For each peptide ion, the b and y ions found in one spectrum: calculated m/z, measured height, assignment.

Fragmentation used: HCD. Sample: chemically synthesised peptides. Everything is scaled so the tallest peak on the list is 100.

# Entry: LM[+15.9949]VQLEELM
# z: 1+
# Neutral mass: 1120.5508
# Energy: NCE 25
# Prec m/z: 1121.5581
#m/z	Rel. Int.	Ion
261.1267	22	b2
360.1952	22	b3
488.2537	57	b4
601.3378	60	b5
634.3116	5	y5
730.3804	58	b6
762.3702	10	y6
859.4230	100	b7
861.4387	10	y7
972.5070	88	b8

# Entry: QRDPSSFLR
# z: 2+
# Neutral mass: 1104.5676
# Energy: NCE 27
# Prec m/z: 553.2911
#m/z	Rel. Int.	Ion
175.1190	33	y1
285.1670	11	b2
288.2030	3	y2
353.6978	5	y6^2
400.1939	86	b3
409.6932	3	b7^2
411.2112	1	y7^2
435.2714	3	y3
466.2352	2	b8^2
489.2618	3	y8^2
522.3035	4	y4
584.2787	2	b5
609.3355	4	y5
671.3107	5	b6
706.3882	100	y6
818.3792	13	b7
821.4152	16	y7
931.4632	18	b8

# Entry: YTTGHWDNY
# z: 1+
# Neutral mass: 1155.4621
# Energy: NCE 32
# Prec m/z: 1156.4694
#m/z	Rel. Int.	Ion
560.2463	100	b5
597.2303	29	y4
734.2892	35	y5
746.3256	39	b6
861.3526	51	b7
892.3584	23	y7
975.3955	40	b8

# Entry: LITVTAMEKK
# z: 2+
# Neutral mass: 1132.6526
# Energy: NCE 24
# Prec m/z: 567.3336
#m/z	Rel. Int.	Ion
147.1128	6	y1
227.1754	34	b2
275.2078	9	y2
328.2231	10	b3
404.2504	1	y3
427.2915	1	b4
454.2495	37	y8^2
510.7915	12	y9^2
535.2908	4	y4
606.3279	8	y5
707.3756	29	y6
806.4440	16	y7
859.4594	2	b8
907.4918	100	y8
1020.5758	3	y9

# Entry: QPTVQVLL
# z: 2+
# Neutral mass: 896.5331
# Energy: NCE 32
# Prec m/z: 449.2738
#m/z	Rel. Int.	Ion
132.1019	100	y1
245.1860	39	y2
426.2347	52	b4
554.2933	67	b5
653.3617	43	b6

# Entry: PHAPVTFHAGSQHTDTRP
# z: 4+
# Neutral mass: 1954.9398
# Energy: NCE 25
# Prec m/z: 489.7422
#m/z	Rel. Int.	Ion
235.1190	17	b2
306.1561	2	b3
373.2194	6	y3
402.8585	5	y11^3
444.2298	2	b8^2
456.5583	1	b13^3
485.5639	2	y13^3
488.2463	2	y4
490.2408	100	b14^3
499.7361	4	y9^2
528.5832	2	b15^3
535.2547	8	y10^2
550.9376	11	y15^3
574.6166	17	y16^3
589.2940	7	y5
603.7842	3	y11^2
615.8044	2	b12^2
620.3030	10	y17^3
684.3338	2	b13^2
727.8422	4	y13^2
750.3933	2	b7
777.3764	2	y14^2

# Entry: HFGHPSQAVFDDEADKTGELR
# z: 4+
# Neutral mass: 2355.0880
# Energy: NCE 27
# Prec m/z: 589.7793
#m/z	Rel. Int.	Ion
175.1190	24	y1
285.1346	16	b2
288.1610	13	y5^2
288.2030	41	y2
332.1535	33	b6^2
342.1561	10	b3
352.2085	23	y6^2
396.1828	28	b7^2
409.7220	11	y7^2
431.7014	60	b8^2
445.2405	30	y8^2
474.2671	19	y4
479.2150	100	b4
481.2356	44	b9^2
509.7618	36	y9^2
567.2753	31	y10^2
575.3148	57	y5
594.2831	8	y16^3
612.2833	31	b11^2
624.7888	21	y11^2
626.6340	95	y17^3
669.7968	44	b12^2
690.3047	12	b19^3
698.3230	78	y12^2
703.4097	16	y6
734.3180	14	b13^2
740.3503	17	y20^3
747.8572	54	y13^2
783.3757	75	y14^2
818.4366	24	y7
847.4050	40	y15^2
862.3954	10	b8
889.4738	11	y8
890.9210	25	y16^2
939.4474	16	y17^2
961.4639	23	b9

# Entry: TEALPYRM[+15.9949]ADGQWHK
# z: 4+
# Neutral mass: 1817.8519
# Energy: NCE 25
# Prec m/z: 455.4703
#m/z	Rel. Int.	Ion
147.1128	9	y1
231.0975	24	b2
284.1717	2	y2
302.1347	9	b3
328.1692	10	y5^2
415.2187	1	b4
468.8874	84	y11^3
470.2510	4	y3
506.5821	9	y12^3
512.2715	3	b5
530.2612	7	y13^3
558.2560	1	b14^3
572.7695	2	y9^2
573.2753	3	y14^3
654.3011	8	y10^2
655.3311	4	y5
702.8275	100	y11^2
759.3695	2	y12^2
770.3580	1	y6
794.8881	1	y13^2

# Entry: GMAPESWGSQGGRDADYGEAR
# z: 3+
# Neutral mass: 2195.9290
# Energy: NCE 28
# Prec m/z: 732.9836
#m/z	Rel. Int.	Ion
175.1190	2	y1
189.0692	33	b2
246.1561	4	y2
260.1064	12	b3
583.7629	5	y11^2
595.2834	12	y5
647.7922	2	y12^2
691.3082	5	y13^2
719.8189	39	y14^2
812.8586	23	y15^2
856.3746	57	y16^2
920.8959	27	y17^2
969.4222	100	y18^2
1004.9408	18	y19^2

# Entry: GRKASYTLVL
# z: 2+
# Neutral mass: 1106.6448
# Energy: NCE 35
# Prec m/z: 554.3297
#m/z	Rel. Int.	Ion
132.1019	16	y1
214.1299	4	b2
231.1703	42	y2
332.1823	5	b6^2
342.2248	4	b3
382.7061	21	b7^2
413.2619	8	b4
439.2481	47	b8^2
488.7823	11	b9^2
500.2939	12	b5
663.3573	34	b6
764.4050	49	b7
877.4890	100	b8
976.5574	13	b9